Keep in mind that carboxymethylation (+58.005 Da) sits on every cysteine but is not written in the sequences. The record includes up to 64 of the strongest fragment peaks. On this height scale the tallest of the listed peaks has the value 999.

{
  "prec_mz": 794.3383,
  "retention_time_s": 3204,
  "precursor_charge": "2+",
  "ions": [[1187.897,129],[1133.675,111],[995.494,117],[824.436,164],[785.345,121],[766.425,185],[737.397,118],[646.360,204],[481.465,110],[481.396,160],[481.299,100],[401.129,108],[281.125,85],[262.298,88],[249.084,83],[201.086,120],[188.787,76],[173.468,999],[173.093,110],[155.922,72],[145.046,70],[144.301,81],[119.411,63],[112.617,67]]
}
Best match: AESCGSGNSTGYQIR [highly likely]
Formula: C62H98N20O27S; Monoisotopic mass: 1586.6631 Da; Error: -0.7 ppm; Explained intensity: 21%; Protein match: ATP-dependent DNA/RNA helicase DHX36 (DHX36, Q9H2U1); Residues: 281-295; Species: Homo sapiens; Neutral mass: 1586.662 Da; Order not shown by the fragments: A1-E2, S3-S6, G7-N8, T10-R15
Fragment ions: a2 173.093 | b2 201.086 | y6 737.397 | prec-18^2 785.345 | y7 824.436 | y9 995.494

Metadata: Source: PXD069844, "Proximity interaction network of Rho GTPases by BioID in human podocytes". Species: Homo sapiens. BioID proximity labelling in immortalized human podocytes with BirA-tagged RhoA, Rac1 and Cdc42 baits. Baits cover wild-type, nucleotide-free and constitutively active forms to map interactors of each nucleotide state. Recorded for this sample: material: immortalized podocytes, streptavidin pulldown; treatment: BioID bait Rac1; genotype: nucleotide-free mutant. enzyme=trypsin. Tandem mass spectra were obtained on Orbitrap Fusion.